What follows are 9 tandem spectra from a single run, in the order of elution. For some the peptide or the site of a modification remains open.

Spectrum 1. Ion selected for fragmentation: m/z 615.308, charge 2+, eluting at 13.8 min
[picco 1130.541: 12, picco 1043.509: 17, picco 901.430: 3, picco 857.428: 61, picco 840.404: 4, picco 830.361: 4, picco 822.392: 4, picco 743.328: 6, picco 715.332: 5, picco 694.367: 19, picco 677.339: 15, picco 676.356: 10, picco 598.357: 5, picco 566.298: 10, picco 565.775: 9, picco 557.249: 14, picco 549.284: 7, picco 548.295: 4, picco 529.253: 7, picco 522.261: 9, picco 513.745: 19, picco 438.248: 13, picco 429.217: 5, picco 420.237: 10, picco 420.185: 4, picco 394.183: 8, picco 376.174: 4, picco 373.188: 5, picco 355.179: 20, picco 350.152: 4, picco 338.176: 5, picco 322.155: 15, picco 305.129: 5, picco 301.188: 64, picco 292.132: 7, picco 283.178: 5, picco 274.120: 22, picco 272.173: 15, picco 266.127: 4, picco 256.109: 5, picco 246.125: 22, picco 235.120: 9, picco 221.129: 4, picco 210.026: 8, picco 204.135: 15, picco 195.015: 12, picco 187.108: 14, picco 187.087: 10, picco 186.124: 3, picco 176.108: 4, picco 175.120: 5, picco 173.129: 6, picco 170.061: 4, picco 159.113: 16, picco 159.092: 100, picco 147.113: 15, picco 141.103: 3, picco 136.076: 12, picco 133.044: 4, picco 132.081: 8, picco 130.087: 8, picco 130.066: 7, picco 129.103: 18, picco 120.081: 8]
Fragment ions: 147.11 is y1, 204.14 is y2, 301.19 is y3, 438.25 is y4, 694.37 is y6, 857.43 is y7, 429.22 is y7(2+), 1043.51 is y8, 522.26 is y8(2+), 1130.54 is y9, 565.78 is y9(2+), 187.11 is b2, 373.19 is b3, 513.75 is b8(2+), 129.10 is y1-18, 130.09 is y1-17, 186.12 is y2-18, 283.18 is y3-18, 420.24 is y4-18, 549.28 is y5-17, 677.34 is y6-17, 840.40 is y7-17, 355.18 is b3-18, 159.11 is a2, 235.12 is int HP, 246.13 is int SW-28, 256.11 is int SW-18, 266.13 is int QH, 274.12 is int SW, 292.13 is int YQ, 322.16 is int WY-28, 350.15 is int WY, 394.18 is int QQH, 557.25 is int YQQH, 136.08 is immonium Y, 159.09 is immonium W
Proposed sequence: VSWYQQHPGK - 99%
Matched intensity: 78%; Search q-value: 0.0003

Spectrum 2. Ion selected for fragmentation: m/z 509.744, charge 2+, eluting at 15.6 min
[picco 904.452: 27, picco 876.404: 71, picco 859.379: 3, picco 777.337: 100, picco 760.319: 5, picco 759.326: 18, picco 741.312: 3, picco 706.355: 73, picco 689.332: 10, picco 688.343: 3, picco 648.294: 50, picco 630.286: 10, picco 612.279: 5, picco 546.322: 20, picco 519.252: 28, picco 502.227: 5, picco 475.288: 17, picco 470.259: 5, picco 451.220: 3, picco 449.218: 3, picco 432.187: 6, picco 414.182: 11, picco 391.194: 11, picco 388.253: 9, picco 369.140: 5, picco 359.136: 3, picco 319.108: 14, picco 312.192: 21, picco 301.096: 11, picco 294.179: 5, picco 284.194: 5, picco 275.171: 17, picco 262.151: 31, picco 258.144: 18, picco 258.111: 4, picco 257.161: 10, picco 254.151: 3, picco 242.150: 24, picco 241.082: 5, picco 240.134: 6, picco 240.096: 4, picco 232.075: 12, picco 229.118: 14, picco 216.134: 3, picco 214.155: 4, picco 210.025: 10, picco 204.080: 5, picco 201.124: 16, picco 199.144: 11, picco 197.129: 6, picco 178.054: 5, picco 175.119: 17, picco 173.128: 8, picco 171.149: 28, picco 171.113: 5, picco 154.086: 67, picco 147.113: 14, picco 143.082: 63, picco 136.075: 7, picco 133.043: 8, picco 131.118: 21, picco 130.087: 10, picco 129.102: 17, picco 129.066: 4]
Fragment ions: 175.12 is y1, 262.15 is y2, 391.19 is y3, 519.25 is y4, 648.29 is y5, 777.34 is y6, 876.40 is y7, 143.08 is b1, 242.15 is b2, 502.23 is y4-17, 630.29 is y5-18, 759.33 is y6-18, 859.38 is y7-17, 214.16 is a2, 201.12 is int VE-28, 229.12 is int VE
Proposed sequence: [Carbamyl]-VVEEQESR - 85%
Matched intensity: 45%; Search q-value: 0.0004

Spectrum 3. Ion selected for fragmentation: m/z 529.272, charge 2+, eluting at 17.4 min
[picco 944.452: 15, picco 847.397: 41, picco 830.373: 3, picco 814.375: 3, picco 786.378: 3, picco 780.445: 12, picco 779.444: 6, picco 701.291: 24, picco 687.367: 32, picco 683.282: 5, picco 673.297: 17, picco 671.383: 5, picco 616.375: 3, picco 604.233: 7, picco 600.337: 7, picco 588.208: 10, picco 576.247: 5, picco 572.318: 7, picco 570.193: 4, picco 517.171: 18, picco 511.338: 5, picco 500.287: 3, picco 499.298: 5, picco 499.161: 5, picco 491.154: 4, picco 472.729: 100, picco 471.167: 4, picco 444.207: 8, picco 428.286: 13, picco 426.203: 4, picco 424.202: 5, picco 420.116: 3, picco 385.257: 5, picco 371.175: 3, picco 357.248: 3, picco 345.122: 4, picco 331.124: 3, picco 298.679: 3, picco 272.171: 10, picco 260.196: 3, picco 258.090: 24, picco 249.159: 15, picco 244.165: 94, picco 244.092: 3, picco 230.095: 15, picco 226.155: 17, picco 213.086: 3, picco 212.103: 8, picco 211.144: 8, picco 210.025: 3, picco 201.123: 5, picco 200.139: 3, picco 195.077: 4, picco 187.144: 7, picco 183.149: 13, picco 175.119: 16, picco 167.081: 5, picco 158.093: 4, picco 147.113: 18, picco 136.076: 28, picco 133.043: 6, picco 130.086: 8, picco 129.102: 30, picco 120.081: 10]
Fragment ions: 147.11 is y1, 244.17 is y2, 357.25 is y3, 428.29 is y4, 944.45 is y9, 472.73 is y9(2+), 701.29 is b7, 814.38 is b8, 129.10 is y1-18, 130.09 is y1-17, 226.16 is y2-18, 683.28 is b7-18, 673.30 is a7, 786.38 is a8, 133.04 is immonium C(cam)
Proposed sequence: IT[Dehydrated]C[Carbamidomethyl]SGEALPK - 35%; or ITC[Carbamidomethyl]SGE[Dehydrated]ALPK - 30%; or ITC[Carbamidomethyl]S[Dehydrated]GEALPK - 25%

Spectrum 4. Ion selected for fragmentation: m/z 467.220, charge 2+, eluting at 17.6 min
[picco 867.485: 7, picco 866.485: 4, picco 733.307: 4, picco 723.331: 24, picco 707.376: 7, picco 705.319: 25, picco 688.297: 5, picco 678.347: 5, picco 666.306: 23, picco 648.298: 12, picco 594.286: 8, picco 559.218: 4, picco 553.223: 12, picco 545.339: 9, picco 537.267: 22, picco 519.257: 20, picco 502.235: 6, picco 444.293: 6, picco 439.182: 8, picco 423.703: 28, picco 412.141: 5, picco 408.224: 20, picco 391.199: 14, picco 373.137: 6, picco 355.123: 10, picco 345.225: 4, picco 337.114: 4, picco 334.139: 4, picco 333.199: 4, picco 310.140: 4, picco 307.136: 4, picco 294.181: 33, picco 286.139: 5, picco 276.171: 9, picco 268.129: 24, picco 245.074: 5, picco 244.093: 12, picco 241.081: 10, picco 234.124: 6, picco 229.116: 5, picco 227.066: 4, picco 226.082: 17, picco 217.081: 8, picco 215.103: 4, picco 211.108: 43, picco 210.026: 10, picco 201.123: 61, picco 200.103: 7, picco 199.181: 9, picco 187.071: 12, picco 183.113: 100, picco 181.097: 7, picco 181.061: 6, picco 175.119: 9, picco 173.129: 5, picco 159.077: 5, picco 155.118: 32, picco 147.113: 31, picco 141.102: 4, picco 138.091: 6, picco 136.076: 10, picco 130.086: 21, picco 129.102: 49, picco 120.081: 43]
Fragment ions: 147.11 is y1, 294.18 is y2, 408.22 is y3, 537.27 is y4, 666.31 is y5, 723.33 is y6, 211.11 is b2, 268.13 is b3, 129.10 is y1-18, 130.09 is y1-17, 276.17 is y2-18, 391.20 is y3-17, 519.26 is y4-18, 648.30 is y5-18, 705.32 is y6-18, 183.11 is a2, 159.08 is int GE-28, 187.07 is int GE, 226.08 is int EN-18, 244.09 is int EN, 355.12 is int EEN-18, 373.14 is int EEN, 120.08 is immonium F
Proposed sequence: D[Dehydrated]LGEENFK - 85%
Matched intensity: 62%; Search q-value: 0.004

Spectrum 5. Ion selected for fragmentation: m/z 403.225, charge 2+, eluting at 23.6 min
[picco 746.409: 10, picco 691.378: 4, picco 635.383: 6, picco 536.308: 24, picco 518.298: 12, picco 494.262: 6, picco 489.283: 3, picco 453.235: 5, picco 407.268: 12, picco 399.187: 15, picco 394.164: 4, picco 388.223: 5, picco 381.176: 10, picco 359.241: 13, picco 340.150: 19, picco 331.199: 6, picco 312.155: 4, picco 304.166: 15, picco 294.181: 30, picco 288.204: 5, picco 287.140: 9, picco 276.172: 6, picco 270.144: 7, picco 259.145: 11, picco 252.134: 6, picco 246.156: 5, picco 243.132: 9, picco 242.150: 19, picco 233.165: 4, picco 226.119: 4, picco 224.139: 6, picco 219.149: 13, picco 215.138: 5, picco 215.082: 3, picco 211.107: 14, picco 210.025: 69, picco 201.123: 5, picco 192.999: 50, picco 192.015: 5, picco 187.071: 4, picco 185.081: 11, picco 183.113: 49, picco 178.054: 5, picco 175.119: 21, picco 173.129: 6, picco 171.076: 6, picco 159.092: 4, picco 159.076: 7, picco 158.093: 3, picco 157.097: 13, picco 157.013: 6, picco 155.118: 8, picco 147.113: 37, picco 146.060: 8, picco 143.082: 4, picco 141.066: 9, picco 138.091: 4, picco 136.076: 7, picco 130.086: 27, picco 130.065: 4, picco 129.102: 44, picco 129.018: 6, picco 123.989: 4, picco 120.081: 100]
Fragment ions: 147.11 is y1, 294.18 is y2, 407.27 is y3, 536.31 is y4, 635.38 is y5, 171.08 is b2, 270.14 is b3, 399.19 is b4, 129.10 is y1-18, 130.09 is y1-17, 276.17 is y2-18, 518.30 is y4-18, 252.13 is b3-18, 381.18 is b4-18, 494.26 is b5-18, 143.08 is a2, 242.15 is a3, 312.16 is int T[Dehydrated]VE, 120.08 is immonium F
Proposed sequence: ST[Dehydrated]VELFK - 45%; or S[Dehydrated]TVELFK - 35%; or ST[Dehydrated]VEIFK - 10%

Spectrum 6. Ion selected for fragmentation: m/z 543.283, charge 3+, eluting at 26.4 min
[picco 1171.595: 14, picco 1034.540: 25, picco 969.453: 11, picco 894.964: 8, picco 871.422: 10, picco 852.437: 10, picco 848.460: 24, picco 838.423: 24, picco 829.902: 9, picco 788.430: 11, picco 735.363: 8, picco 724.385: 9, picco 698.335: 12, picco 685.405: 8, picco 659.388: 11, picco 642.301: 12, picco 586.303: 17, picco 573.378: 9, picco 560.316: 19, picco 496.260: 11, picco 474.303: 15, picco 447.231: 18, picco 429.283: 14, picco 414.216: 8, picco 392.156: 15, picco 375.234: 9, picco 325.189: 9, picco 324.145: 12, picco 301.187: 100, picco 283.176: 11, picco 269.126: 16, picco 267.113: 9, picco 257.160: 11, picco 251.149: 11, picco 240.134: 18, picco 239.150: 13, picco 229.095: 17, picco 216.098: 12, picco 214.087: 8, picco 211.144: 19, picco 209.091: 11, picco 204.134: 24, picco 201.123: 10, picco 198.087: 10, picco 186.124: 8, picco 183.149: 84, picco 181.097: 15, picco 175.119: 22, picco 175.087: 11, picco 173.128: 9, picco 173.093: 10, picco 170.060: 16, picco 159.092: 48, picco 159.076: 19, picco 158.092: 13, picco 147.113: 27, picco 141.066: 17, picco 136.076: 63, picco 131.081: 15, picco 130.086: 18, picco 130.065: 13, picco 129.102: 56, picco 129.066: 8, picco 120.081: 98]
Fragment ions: 175.12 is y1, 447.23 is y4, 560.32 is y5, 659.39 is y6, 788.43 is y7, 496.26 is b6, 698.34 is b7, 969.45 is b10, 158.09 is y1-17, 159.09 is immonium W
Proposed sequence: RGPGGAW[Oxidation]AAEVISNAR - 35%

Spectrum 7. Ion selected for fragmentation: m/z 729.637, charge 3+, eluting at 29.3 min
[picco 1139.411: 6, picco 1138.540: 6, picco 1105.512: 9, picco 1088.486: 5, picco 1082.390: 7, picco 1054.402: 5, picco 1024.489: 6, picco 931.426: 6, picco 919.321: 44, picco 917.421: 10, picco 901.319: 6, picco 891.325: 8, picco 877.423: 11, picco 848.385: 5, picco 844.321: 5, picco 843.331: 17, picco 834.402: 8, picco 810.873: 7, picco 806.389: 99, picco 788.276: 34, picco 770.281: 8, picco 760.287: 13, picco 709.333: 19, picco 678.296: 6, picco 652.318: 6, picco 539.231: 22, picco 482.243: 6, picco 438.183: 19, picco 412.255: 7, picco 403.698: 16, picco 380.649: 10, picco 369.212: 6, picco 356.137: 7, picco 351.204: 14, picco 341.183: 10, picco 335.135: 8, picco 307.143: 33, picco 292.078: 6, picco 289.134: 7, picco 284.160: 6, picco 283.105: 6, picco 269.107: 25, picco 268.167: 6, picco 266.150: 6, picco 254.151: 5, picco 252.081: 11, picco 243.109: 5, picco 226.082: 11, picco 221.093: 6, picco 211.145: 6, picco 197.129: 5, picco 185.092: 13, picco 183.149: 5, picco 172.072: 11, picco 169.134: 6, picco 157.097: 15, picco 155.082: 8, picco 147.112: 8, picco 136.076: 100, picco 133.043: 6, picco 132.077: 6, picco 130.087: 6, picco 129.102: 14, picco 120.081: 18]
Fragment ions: 147.11 is y1, 307.14 is y2, 438.18 is y3, 539.23 is y4, 652.32 is y5, 709.33 is y6, 806.39 is y7, 403.70 is y7(2+), 1105.51 is y10, 269.11 is b2, 356.14 is b3, 919.32 is b8, 1082.39 is b9, 1139.41 is b10, 129.10 is y1-18, 130.09 is y1-17, 289.13 is y2-18, 917.42 is y8-17, 1088.49 is y10-17, 770.28 is b7-18, 901.32 is b8-18, 891.33 is a8, 155.08 is int PG, 172.07 is int GN, 221.09 is int YG, 243.11 is int NQ, 268.17 is int PGL, 292.08 is int MC[Carbamidomethyl], 335.14 is int YGN, 369.21 is int PGLT, 120.08 is immonium F, 133.04 is immonium C(cam), 136.08 is immonium Y
Proposed sequence: MHSMN[Ammonia-loss]GFMYGNQPGLTMC[Carbamidomethyl]K - 70%

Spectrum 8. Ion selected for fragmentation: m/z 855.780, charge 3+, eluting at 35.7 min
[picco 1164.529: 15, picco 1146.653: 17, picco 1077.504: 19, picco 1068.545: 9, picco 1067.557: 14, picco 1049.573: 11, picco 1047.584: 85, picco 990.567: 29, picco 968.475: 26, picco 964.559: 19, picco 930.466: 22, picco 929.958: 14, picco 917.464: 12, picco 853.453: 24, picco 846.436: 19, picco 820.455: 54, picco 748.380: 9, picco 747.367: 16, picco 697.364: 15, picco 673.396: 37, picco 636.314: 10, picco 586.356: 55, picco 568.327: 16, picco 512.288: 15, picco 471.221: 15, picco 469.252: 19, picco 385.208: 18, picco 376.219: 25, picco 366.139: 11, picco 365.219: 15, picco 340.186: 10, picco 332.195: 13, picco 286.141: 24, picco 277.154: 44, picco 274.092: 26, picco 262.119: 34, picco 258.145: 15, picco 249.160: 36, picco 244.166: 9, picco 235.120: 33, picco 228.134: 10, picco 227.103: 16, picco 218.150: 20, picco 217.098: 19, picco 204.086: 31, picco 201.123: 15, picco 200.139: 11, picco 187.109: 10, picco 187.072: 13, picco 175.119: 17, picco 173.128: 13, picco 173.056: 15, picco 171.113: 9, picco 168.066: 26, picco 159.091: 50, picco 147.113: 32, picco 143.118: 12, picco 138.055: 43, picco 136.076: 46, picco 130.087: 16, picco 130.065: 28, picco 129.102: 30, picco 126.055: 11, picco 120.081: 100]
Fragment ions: 147.11 is y1, 586.36 is y5, 820.46 is y7, 990.57 is y9, 1047.58 is y10, 1146.65 is y11, 277.15 is b2, 376.22 is b3, 747.37 is b7, 846.44 is b8, 917.46 is b9, 129.10 is y1-18, 130.09 is y1-17, 258.15 is y2-17, 249.16 is a2, 143.12 is int VA-28, 171.11 is int VA, 173.06 is int N[Deamidated]G, 187.07 is int GE, 200.14 is int QV-28, 228.13 is int QV, 120.08 is immonium F, 136.08 is immonium Y
Proposed sequence: LYVN[Deamidated]GAQVATSGEQVGGIFSPLTQK - 90%; or LYVNGAQ[Deamidated]VATSGEQVGGIFSPLTQK - 5%
Matched intensity: 47%

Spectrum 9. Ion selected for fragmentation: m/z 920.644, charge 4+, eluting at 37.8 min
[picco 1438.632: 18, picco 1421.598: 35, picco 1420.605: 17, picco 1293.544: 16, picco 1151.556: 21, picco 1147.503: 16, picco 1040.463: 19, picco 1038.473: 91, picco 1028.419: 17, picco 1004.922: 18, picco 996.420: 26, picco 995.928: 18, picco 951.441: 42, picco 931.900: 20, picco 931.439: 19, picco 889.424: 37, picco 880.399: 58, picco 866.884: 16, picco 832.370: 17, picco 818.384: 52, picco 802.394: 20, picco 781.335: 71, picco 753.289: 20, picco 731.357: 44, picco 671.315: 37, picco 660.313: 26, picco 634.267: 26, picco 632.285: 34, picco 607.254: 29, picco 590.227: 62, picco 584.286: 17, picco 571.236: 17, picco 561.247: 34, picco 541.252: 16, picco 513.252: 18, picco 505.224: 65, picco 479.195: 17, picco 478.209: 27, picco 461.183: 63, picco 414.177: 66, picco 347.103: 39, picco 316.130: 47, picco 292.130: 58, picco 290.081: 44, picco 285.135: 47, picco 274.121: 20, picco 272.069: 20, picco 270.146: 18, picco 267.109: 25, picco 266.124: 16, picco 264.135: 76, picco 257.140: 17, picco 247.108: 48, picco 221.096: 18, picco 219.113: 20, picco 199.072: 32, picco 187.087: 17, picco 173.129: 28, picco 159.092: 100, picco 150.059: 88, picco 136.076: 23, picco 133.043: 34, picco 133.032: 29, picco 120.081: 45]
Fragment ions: 150.06 is y1, 221.10 is y2, 505.22 is y4, 634.27 is y5, 781.34 is y6, 880.40 is y7, 951.44 is y8, 1038.47 is y9, 1151.56 is y10, 292.13 is b2, 478.21 is b3, 607.25 is b4, 1438.63 is b10, 1004.92 is b15(2+), 274.12 is b2-18, 461.18 is b3-17, 590.23 is b4-17, 753.29 is b5-17, 1028.42 is b7-17, 1293.54 is b9-17, 1420.61 is b10-18, 1421.60 is b10-17, 866.88 is b13-18(2+), 931.90 is b14-17(2+), 995.93 is b15-18(2+), 996.42 is b15-17(2+), 264.14 is a2, 219.11 is int FA, 257.14 is int HF-28, 266.12 is int QH, 267.11 is int EH, 272.07 is int EC[Carbamidomethyl]-18, 285.14 is int HF, 290.08 is int EC[Carbamidomethyl], 316.13 is int WE, 347.10 is int C[Carbamidomethyl]EG, 414.18 is int FEH, 479.20 is int YWE, 541.25 is int QFQH, 561.25 is int FEHF, 571.24 is int PSQEE, 120.08 is immonium F, 133.04 is immonium C(cam), 136.08 is immonium Y, 159.09 is immonium W
Proposed sequence: QYWEYQFQHQPSQEEC[Carbamidomethyl]EGSSLSAVFEHFAM - 90%
Matched intensity: 76%; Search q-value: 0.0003

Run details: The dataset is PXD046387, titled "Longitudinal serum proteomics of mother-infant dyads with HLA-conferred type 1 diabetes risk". Organism(s): Homo sapiens. Serum proteomes were profiled longitudinally in mother-infant dyads with HLA-conferred type 1 diabetes susceptibility, where infants were weaned to extensively hydrolyzed or regular infant formula. Maternal samples were taken in pregnancy, at delivery and postpartum, and infant samples from cord blood onward, to study feeding effects, dyad correlations and perinatal and age-related changes. Sample conditions: material: serum; clinical group: HLA-conferred type 1 diabetes risk; time: time of delivery. The enzyme used for digestion was trypsin. Data were collected with HCD fragmentation on Q Exactive HF.